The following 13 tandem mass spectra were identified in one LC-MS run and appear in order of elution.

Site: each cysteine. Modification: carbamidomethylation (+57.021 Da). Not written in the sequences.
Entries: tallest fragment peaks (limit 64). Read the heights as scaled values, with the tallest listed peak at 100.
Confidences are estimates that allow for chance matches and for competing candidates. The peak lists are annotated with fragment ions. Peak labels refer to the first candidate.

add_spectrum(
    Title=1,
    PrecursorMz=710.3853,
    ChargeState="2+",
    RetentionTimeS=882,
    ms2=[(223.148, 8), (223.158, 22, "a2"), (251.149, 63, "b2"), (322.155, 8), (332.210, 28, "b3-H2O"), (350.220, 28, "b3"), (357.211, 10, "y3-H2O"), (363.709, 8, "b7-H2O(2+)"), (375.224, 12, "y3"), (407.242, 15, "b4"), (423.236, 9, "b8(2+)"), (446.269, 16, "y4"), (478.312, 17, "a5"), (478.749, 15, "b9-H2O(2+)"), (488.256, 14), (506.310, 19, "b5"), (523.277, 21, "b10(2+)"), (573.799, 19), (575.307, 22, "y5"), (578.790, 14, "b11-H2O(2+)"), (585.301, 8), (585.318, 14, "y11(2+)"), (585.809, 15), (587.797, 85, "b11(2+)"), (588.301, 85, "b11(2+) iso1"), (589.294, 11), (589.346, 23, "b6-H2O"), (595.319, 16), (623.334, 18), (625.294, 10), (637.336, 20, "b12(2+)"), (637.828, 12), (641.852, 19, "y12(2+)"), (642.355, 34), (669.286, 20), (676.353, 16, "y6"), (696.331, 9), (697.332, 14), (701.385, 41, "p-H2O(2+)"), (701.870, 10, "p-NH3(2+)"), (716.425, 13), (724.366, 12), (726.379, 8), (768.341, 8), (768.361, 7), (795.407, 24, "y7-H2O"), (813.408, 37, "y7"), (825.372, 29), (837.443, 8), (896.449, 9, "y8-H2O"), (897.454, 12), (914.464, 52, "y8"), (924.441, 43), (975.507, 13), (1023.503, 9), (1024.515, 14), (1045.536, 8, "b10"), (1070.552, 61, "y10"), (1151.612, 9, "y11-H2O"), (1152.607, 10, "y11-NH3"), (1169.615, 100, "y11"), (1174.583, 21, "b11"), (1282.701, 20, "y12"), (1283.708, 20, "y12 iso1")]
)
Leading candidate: HLVGVTHTEAEVK
How sure: 99%
Modified residues: none
Order not shown by the fragments: none

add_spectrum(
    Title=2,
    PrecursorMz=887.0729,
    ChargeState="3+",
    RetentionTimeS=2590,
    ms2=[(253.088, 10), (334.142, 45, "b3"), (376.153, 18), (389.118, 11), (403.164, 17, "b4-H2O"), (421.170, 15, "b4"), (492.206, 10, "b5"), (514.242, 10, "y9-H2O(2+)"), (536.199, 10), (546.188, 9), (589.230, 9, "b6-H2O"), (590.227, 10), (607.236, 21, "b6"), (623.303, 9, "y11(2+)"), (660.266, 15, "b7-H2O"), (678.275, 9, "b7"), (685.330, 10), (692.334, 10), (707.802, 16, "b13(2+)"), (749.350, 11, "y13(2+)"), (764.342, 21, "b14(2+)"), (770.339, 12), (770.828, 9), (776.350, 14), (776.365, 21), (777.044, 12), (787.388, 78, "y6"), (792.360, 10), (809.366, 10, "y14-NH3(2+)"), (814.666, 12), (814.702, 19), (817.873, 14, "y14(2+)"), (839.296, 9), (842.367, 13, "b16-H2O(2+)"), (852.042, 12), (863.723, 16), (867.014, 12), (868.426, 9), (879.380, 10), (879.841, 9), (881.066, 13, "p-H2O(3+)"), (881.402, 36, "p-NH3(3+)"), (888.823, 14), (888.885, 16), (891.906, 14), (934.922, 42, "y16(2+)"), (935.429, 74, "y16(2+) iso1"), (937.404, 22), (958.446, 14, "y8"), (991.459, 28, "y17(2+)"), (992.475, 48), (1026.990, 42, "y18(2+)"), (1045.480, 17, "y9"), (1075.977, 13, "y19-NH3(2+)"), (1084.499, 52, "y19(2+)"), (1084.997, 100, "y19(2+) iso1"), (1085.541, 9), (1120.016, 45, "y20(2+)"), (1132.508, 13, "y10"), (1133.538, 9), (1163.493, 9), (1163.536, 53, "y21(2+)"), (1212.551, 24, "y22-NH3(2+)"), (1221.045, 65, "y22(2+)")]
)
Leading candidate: AFDSADALSFHDHLSSGNPNYHTR
How sure: 99%
Modified residues: none
Order not shown by the fragments: A1-F2, S9-F10, D12-H13, G17-N18, P19-R24

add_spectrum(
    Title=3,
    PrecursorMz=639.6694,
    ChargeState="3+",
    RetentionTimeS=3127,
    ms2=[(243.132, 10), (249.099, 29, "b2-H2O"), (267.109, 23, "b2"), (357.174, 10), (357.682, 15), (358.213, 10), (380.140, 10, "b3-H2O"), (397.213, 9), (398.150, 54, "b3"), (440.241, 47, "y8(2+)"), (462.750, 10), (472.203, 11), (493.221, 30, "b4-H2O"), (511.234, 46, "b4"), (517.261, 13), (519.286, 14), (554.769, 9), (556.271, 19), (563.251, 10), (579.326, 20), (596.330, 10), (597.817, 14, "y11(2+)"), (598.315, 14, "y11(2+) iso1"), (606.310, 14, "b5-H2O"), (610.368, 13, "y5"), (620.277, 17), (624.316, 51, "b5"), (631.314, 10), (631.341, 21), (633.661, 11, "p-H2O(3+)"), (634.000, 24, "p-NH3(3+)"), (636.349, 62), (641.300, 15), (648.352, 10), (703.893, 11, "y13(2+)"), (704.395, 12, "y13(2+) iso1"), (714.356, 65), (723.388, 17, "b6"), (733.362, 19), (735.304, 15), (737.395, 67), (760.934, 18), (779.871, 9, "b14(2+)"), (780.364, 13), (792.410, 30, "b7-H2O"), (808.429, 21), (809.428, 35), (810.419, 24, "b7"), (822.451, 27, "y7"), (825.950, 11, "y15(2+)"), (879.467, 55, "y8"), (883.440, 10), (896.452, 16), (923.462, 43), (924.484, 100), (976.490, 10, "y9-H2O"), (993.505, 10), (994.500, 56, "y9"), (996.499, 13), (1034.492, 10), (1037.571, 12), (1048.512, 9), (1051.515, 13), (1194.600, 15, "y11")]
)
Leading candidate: EHMIIVSLDGPDHNVIK
How sure: 99%
Modified residues: none
Order not shown by the fragments: E1-H2, P11-D12, H13-N14, V15-K17

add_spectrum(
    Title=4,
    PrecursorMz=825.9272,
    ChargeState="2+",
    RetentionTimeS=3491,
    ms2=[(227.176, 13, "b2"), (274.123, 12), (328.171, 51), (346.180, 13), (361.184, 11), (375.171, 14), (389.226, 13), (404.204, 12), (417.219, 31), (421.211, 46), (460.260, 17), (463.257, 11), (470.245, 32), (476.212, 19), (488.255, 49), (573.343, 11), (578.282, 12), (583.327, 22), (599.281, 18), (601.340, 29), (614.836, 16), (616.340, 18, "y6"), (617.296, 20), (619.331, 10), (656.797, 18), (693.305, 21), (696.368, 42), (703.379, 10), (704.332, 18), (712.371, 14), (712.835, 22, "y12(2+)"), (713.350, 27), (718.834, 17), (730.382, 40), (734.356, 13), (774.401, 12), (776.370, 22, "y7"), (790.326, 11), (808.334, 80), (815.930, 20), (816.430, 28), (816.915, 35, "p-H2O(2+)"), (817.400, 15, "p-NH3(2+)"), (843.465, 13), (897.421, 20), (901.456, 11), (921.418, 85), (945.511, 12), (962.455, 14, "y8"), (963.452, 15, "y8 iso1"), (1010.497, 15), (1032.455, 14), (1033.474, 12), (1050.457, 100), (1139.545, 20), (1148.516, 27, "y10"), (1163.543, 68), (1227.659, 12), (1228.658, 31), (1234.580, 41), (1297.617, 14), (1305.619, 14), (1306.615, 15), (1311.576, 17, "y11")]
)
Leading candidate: IIIYGEWCGGNIQK
How sure: 90%
Modified residues: only the fixed ones
Order not shown by the fragments: G5-E6, G9-K14

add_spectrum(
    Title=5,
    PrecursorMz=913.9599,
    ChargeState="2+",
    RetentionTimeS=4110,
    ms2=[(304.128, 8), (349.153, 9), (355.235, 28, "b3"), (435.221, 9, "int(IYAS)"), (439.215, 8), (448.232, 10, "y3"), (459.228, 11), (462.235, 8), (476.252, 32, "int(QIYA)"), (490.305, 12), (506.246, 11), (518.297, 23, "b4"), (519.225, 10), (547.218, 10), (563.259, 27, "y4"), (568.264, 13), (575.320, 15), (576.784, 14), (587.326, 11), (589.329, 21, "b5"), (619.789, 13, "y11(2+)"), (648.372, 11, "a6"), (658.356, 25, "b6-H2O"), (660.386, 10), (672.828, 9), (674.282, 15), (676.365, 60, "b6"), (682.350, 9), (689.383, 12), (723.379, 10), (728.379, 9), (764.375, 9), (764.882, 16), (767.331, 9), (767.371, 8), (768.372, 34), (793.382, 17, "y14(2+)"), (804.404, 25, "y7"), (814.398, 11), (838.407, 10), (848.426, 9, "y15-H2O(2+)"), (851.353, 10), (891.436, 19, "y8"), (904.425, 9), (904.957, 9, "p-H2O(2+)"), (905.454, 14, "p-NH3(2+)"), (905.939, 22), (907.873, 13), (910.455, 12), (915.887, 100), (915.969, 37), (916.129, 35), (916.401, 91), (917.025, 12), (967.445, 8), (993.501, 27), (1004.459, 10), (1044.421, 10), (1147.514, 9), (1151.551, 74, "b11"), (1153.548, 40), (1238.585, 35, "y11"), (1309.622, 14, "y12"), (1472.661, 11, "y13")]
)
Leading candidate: LQIYASPYSGAIDCLR
How sure: 99%
Modified residues: only the fixed ones
Order not shown by the fragments: L1-Q2, P7-Y8, G10-A11, C14-R16

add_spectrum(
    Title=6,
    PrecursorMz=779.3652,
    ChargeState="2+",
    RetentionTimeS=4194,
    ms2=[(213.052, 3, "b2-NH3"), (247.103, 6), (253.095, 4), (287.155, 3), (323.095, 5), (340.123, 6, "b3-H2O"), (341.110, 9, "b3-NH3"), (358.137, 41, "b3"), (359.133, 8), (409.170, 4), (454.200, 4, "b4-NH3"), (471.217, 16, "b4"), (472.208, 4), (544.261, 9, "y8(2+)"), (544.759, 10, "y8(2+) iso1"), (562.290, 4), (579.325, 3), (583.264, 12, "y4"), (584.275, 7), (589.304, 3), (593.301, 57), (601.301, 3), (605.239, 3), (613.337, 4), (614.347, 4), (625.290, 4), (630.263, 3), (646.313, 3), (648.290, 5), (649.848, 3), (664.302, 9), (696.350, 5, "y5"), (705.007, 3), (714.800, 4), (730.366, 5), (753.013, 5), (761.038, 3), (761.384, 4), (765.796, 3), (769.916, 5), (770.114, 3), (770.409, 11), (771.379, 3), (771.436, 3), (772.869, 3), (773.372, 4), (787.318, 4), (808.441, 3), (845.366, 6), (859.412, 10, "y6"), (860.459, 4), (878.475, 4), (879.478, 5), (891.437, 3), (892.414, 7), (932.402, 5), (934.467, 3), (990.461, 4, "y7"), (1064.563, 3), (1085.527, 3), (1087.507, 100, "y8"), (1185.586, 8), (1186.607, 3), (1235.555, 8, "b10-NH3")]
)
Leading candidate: DNQIPMYIYNMR
How sure: 99%
Modified residues: none
Order not shown by the fragments: D1-Q3, Y9-R12

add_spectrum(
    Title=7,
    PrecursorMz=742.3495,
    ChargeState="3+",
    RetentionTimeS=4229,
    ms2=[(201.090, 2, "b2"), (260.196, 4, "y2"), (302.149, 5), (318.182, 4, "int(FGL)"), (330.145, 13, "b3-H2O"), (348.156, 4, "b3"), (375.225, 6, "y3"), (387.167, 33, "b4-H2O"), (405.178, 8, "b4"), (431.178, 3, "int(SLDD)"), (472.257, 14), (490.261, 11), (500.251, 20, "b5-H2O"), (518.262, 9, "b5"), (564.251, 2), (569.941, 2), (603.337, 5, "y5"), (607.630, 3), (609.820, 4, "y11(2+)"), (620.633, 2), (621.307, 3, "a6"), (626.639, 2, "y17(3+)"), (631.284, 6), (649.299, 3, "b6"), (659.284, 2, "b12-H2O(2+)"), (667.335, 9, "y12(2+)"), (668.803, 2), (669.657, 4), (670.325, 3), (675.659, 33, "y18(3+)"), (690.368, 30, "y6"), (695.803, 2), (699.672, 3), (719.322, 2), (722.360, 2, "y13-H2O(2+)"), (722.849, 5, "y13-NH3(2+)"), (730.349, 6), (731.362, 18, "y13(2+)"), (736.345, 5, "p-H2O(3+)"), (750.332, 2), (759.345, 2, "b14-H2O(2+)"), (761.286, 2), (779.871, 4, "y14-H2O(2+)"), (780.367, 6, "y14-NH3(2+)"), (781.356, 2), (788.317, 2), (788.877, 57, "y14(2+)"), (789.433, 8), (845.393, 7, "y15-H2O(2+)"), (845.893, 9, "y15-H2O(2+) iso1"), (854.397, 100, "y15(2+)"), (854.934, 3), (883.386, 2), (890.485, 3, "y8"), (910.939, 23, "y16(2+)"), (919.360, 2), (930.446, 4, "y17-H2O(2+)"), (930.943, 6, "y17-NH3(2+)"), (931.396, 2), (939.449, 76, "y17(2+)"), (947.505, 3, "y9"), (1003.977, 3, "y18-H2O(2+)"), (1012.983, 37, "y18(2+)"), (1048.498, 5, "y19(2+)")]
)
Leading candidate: EAFGLMDQDRDGSISLDDLK
How sure: 99%
Modified residues: none
Order not shown by the fragments: R10-D11, S13-I14, L16-D17, L19-K20

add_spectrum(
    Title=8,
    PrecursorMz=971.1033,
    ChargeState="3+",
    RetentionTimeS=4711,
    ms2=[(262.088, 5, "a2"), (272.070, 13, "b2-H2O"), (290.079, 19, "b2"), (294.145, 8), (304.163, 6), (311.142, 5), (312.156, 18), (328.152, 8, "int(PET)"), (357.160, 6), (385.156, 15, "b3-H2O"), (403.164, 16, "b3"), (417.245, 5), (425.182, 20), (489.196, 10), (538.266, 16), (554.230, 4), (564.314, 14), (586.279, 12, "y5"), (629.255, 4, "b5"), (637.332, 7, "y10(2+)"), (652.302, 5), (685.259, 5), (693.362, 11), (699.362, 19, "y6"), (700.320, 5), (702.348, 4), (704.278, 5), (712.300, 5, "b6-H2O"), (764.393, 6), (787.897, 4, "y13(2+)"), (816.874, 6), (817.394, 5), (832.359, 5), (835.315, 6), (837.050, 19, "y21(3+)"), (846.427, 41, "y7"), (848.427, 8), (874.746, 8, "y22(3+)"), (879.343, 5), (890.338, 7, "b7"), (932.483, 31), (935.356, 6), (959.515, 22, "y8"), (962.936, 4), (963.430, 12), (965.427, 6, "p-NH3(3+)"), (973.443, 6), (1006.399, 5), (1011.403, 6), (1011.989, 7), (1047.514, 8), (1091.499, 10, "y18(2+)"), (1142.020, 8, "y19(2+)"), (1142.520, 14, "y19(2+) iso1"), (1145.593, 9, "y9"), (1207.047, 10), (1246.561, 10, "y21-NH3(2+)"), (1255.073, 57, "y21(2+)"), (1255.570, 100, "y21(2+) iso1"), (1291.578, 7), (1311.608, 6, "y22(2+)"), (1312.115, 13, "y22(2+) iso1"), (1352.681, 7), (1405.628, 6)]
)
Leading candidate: ECLPETCSQMTATEQWIFLCAAHK
How sure: 99%
Modified residues: only the fixed ones
Order not shown by the fragments: E1-C2, P4-E5, S8-T11, A12-E14, C20-K24

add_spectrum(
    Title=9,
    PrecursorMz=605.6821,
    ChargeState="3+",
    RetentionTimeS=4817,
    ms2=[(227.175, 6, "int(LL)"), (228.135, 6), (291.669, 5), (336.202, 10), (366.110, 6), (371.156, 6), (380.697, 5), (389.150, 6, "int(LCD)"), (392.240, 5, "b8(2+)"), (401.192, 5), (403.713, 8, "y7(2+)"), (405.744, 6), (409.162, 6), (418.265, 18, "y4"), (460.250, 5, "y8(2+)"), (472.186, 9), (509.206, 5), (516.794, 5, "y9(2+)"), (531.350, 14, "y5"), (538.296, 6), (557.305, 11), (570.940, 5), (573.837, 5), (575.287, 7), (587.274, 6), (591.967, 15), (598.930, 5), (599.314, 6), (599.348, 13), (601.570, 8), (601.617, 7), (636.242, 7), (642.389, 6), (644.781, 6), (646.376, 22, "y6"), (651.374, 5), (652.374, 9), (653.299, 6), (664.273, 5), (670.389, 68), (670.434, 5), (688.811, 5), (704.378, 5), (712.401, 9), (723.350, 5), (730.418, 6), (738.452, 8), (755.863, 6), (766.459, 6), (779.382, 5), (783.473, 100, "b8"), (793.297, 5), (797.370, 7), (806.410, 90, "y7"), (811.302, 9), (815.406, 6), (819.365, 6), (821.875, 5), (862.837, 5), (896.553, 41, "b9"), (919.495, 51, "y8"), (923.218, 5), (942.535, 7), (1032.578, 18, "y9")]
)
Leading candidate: VKANSLAVLLCDITIGK
How sure: 90%
Modified residues: only the fixed ones
Order not shown by the fragments: V1-V8, T14-K17

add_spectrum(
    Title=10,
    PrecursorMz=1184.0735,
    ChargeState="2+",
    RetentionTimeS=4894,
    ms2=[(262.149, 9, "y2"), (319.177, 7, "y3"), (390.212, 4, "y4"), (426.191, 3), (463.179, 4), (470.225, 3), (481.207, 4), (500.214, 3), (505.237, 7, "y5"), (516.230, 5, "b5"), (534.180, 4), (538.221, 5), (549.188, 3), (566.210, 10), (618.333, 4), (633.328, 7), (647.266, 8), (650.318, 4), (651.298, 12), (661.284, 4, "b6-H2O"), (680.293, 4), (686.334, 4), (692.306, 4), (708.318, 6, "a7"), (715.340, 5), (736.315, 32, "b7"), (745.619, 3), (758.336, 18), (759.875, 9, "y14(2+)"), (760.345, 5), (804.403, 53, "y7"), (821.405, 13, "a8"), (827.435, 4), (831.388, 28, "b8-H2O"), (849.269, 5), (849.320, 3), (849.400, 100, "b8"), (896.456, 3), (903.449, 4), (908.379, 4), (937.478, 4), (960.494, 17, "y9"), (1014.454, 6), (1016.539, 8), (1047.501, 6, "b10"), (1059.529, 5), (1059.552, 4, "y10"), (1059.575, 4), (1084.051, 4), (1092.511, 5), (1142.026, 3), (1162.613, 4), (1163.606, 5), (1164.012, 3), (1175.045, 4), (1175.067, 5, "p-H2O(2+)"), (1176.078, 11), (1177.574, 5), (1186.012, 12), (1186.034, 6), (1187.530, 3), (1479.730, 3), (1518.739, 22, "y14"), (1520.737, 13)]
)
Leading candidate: IASEDYGLPTCTVGVWIDAGSR
How sure: 99%
Modified residues: only the fixed ones
Order not shown by the fragments: I1-D5, Y6-G7, P9-T10, C11-T12, G14-V15, W16-I17, S21-R22

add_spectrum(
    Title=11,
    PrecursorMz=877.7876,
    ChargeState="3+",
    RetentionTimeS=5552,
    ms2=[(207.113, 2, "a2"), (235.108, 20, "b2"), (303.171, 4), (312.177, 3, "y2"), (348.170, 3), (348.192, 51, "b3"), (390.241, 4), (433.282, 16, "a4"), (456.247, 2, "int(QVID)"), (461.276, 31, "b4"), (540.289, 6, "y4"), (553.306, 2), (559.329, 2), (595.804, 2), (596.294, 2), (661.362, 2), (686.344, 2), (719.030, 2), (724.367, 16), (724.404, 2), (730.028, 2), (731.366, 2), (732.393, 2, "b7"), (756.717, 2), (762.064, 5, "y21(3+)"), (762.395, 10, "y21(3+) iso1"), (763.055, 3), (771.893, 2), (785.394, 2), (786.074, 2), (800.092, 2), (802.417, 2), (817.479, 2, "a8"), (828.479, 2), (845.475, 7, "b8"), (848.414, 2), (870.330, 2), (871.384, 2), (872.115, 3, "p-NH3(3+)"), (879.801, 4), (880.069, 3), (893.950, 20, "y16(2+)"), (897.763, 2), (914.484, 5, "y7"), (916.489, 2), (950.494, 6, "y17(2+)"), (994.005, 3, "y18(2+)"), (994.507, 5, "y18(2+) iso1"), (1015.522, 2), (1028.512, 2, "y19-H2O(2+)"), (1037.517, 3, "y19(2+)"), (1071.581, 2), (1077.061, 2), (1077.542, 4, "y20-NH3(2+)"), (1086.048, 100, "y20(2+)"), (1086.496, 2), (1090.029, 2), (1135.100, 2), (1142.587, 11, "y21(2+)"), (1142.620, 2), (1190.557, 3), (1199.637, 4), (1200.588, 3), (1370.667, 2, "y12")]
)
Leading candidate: YALLPSSLPATFGNEGVFQVIDHR
How sure: 99%
Modified residues: none
Order not shown by the fragments: Y1-A2, P9-F12, G13-V17, F18-V20, I21-D22, H23-R24

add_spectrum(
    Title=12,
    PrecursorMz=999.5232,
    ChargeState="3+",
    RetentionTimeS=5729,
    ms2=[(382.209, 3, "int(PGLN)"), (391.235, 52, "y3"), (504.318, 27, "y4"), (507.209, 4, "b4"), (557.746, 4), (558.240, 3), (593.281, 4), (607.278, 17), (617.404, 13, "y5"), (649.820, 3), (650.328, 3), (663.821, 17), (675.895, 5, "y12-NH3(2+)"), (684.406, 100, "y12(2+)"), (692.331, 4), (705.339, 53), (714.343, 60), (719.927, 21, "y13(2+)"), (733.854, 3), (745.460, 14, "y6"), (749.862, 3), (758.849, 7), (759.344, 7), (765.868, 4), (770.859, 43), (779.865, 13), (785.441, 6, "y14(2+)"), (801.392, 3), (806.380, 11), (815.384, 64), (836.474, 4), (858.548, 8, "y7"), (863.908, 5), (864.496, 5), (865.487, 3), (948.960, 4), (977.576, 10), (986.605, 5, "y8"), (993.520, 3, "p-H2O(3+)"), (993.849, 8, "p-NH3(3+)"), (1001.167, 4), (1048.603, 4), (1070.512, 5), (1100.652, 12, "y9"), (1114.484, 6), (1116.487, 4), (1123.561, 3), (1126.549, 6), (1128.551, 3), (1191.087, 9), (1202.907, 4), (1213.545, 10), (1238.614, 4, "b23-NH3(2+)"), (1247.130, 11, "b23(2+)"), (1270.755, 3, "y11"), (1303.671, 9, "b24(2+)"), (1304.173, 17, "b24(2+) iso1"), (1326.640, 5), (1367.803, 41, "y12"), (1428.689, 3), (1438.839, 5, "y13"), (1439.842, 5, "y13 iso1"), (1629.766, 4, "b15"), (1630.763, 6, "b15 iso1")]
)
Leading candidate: DLYDPTHGSKVLTMAPGLNQLQILPFK
How sure: 90%
Modified residues: none
Order not shown by the fragments: D1-D4, P5-T13, G17-L18, P25-K27

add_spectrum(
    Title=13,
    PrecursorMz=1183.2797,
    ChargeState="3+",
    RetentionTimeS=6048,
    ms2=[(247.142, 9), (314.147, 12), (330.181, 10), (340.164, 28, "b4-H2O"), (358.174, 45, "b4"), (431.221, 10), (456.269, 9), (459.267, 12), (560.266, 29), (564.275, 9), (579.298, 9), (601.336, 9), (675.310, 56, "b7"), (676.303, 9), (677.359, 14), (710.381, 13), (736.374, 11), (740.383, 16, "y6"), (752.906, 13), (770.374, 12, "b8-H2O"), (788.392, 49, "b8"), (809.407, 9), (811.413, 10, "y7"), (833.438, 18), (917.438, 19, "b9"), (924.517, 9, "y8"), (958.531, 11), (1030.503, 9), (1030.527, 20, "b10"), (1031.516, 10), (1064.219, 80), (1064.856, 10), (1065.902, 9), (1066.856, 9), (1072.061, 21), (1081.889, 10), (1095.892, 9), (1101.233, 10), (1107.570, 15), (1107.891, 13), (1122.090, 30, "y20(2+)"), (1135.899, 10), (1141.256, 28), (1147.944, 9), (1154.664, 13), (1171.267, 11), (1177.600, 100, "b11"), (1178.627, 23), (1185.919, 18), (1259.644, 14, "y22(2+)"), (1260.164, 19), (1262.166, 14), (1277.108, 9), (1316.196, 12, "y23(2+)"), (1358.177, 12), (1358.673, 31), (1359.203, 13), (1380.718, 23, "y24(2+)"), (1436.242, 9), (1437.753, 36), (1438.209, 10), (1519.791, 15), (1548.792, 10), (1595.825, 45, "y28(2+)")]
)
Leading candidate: AGTQPGYLELFQTNNALLDQIQHALASYLETK
How sure: 90%
Modified residues: none
Order not shown by the fragments: A1-Q4, P5-Y7, T13-A24, S27-K32

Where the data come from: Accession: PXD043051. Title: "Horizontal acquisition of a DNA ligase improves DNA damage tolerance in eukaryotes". The biological material was derived from Adineta vaga. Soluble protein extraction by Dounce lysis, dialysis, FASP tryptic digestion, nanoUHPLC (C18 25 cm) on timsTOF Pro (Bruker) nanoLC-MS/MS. Experimental condition: material: whole animal soluble protein extract. Proteins were cut into peptides with trypsin. Acquired on timsTOF Pro.